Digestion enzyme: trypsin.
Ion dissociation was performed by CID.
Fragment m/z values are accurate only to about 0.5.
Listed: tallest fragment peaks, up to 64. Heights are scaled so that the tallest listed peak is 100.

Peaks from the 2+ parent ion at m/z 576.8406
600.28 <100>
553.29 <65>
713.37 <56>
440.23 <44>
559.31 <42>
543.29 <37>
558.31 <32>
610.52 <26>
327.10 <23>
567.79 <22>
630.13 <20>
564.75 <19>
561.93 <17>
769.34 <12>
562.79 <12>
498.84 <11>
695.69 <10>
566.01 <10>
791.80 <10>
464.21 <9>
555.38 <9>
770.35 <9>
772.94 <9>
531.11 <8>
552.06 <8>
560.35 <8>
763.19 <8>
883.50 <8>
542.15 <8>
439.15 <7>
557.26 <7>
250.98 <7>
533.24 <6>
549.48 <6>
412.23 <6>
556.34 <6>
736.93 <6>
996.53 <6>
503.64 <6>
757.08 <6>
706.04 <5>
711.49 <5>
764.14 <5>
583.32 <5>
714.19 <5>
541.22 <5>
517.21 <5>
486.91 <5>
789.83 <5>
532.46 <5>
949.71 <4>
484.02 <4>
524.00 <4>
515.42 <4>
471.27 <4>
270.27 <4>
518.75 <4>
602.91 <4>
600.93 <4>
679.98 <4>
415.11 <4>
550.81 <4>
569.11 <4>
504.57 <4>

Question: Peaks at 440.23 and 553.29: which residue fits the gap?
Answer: Observed difference: 113.06. Matching residue: leucine or isoleucine (L/I). Residue mass: 113.08.

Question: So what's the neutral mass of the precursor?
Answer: (m/z − 1.00728) × 2 = 1151.667 Da.

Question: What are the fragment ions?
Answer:
600.28 y(7)
553.29 b(5)
713.37 y(8)
440.23 b(4)
543.29 y(6)
327.10 b(3)
567.79 precursor-H2O^2
498.84 y(11)^2
883.50 y(10)
412.23 a(4)
996.53 y(11)
583.32 y(7)-NH3
714.19 y(8) 13C
270.27 b(2)

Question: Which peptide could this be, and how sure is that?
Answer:
1. (+43.01)-LIGIIGPNGAGK 90%

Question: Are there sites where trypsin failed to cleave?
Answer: None present.